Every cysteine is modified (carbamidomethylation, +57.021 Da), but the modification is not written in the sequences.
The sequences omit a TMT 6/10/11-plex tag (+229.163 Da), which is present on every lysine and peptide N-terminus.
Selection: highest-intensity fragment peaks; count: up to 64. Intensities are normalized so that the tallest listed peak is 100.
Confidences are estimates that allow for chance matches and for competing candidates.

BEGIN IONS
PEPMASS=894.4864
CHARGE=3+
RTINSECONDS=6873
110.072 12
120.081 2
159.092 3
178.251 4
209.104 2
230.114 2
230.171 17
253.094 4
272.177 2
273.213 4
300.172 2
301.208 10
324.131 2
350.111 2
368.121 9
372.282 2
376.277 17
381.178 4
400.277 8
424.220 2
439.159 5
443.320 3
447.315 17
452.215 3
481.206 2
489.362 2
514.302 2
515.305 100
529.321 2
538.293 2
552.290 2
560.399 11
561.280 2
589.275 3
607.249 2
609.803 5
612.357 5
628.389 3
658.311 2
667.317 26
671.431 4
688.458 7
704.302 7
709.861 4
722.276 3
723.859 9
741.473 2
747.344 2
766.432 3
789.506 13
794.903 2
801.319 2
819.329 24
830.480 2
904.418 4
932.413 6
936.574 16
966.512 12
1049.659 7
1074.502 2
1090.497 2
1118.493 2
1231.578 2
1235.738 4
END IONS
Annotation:
376.28	y(1)+
447.32	y(2)+
560.40	y(3)+
688.46	y(4)+
789.51	y(5)+
936.57	y(6)+
1049.66	y(7)+
1235.74	y(8)+
301.21	b(1)+
400.28	b(2)+
515.31	b(3)+
612.36	b(4)+
766.43	b(6)+
966.51	b(8)+
552.29	b(9)++
609.80	b(10)++
667.32	b(11)++
723.86	b(12)++
671.43	y(4)-NH3+
658.31	b(11)-H2O++
273.21	a(1)+
372.28	a(2)+
209.10	internal-AH
230.11	internal-TQ
253.09	internal-HD
272.18	internal-LW-CO
300.17	internal-LW
324.13	internal-AHD
368.12	internal-HDD
381.18	internal-PPGE
439.16	internal-AHDD
452.22	internal-PPGEA
481.21	internal-HDDL
589.28	internal-PPGEAH
607.25	internal-PGEAHD
110.07	Imm-H
120.08	Imm-F
159.09	Imm-W
230.17	cleaved tag
Likeliest peptide: AVDPPGEAHDDLWIFTQLAK (99%)
Chemical formula: C118[13C]8H191N27[15N]2O35; Calculated monoisotopic mass: 2680.4266 Da; Error: +4.0 ppm; Backbone bonds with an ion: 17 of 19; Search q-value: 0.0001; Protein: Molybdopterin oxidoreductase (Dhaf_3471, B8FQ28); Species: Desulfitobacterium hafniense; Precursor neutral mass: 2680.437 Da

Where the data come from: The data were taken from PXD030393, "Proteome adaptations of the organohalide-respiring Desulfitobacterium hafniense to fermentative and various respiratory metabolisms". Species sampled: Desulfitobacterium hafniense DCB-2. Experimental condition: strain: DCB-2; material: cells; extract: OFF-Gel peptide fraction; fraction: 01. Cleaved with trypsin. The mass spectrometer used was Orbitrap Fusion Lumos, with HCD as the fragmentation method.